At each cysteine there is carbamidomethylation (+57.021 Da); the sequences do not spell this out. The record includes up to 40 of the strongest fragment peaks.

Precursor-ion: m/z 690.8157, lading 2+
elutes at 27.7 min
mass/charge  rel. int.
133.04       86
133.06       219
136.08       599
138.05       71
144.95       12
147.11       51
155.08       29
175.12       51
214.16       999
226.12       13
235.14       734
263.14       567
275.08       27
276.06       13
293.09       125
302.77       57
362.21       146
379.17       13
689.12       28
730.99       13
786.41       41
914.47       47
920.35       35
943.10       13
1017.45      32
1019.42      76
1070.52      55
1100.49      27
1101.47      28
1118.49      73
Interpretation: YVVVSHTAGSSCN, confident, 99%
Elemental formula: C57H89N17O21S; Calculated monoisotopic mass: 1379.6140 Da; Error: +2.1 ppm; Intensity explained: 67%; Bonds covered: 7 of 12; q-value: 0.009; From protein: Peptidoglycan recognition protein 1 (PGLYRP1, O75594); Organism: Homo sapiens; Measured neutral mass: 1379.617 Da
Identified fragments:
  133.04 Imm-C(cam)
  133.06 y1
  136.08 Imm-Y
  235.14 a2
  263.14 b2
  275.08 y2-H2O
  276.06 y2-NH3
  293.09 y2
  362.21 b3
  786.41 b7
  914.47 b9
  920.35 y9
  1019.42 y10
  1070.52 b11-H2O
  1101.47 y11-NH3
  1118.49 y11

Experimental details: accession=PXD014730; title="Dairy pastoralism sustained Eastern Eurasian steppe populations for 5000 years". The material is from Homo sapiens. The sample: material: dental calculus; extract: demineralized, SP3 protein extraction. The proteins underwent trypsin digestion. Instrument of acquisition: Q Exactive.